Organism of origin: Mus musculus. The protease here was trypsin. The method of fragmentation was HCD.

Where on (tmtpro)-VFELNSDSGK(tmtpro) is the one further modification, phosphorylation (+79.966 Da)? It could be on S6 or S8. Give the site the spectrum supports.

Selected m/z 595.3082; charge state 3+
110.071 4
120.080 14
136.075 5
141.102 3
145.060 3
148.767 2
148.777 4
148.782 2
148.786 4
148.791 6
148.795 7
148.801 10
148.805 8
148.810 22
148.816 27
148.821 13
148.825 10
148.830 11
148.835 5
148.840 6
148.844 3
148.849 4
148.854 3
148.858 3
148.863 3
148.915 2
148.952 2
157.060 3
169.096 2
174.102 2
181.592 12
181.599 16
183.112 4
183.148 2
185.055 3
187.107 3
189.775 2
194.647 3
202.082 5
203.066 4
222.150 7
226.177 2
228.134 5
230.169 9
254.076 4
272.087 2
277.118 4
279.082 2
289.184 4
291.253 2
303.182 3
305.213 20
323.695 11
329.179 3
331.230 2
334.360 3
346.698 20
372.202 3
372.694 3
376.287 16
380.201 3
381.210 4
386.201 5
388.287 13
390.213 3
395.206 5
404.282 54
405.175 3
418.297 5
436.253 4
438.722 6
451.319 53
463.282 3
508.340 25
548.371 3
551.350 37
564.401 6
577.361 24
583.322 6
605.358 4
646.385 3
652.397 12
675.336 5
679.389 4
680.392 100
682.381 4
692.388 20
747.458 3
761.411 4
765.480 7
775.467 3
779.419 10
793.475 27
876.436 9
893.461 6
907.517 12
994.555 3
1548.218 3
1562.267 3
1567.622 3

The modification is located at S8, i.e. (tmtpro)-VFELNSDS(ph)GK(tmtpro). The observation of y3 at 675.336 and b6 at 994.555 is consistent with S8 and inconsistent with S6.

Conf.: 0.99
Annotation:
120.080 immonium F
185.055 int SD-H2O
202.082 int NS
203.066 int SD
228.134 int LN
277.118 int FE
289.184 y3-H3PO4^2+
305.213 intact tag
346.698 y4-H3PO4^2+
376.287 a1
390.213 y5-H3PO4^2+
404.282 b1
451.319 y1
508.340 y2
551.350 b2
577.361 y3-H3PO4
652.397 a3
675.336 y3
680.392 b3
692.388 y4-H3PO4
765.480 a4
775.467 b4-H2O
779.419 y5-H3PO4
793.475 b4
893.461 y6-H3PO4
907.517 b5
994.555 b6